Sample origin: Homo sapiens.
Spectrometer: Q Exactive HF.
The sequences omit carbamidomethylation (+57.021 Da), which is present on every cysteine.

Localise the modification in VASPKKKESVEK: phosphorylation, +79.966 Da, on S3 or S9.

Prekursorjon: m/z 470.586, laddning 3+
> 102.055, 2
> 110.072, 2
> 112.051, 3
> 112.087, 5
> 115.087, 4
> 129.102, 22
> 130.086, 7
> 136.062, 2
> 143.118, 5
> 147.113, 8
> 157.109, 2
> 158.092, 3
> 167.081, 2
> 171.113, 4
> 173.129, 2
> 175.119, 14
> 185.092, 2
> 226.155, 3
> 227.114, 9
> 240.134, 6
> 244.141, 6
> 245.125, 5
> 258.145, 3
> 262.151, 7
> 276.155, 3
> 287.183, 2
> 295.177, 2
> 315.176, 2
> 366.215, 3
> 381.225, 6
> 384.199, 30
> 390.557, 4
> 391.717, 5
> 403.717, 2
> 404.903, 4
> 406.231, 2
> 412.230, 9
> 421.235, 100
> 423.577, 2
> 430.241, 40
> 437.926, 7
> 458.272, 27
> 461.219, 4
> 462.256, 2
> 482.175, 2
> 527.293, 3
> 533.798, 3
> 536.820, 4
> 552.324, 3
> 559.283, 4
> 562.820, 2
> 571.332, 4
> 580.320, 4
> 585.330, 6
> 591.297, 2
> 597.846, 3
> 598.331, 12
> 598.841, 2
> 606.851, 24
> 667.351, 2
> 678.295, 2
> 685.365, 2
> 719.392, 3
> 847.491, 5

Modified at S3: VAS(ph)PKKKESVEK. The ion evidence from y9++ at 536.820, y6 at 719.392 and y7 at 847.491 matches a modified S3 and not a modification on S9.

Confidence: confident
Labelled peaks: y1 (147.113), y2 (276.155), y4 (462.256), y5 (591.297), y6 (719.392), y7 (847.491), y9++ (536.820), b2 (171.113), y1-H2O (129.102), y1-NH3 (130.086), y2-H2O (258.145), y10-H3PO4++ (571.332), y11-H3PO4++ (606.851), b3-H3PO4 (240.134), b10-NH3++ (559.283), a2 (143.118), precursor-H3PO4+++ (437.926), imm. E (102.055)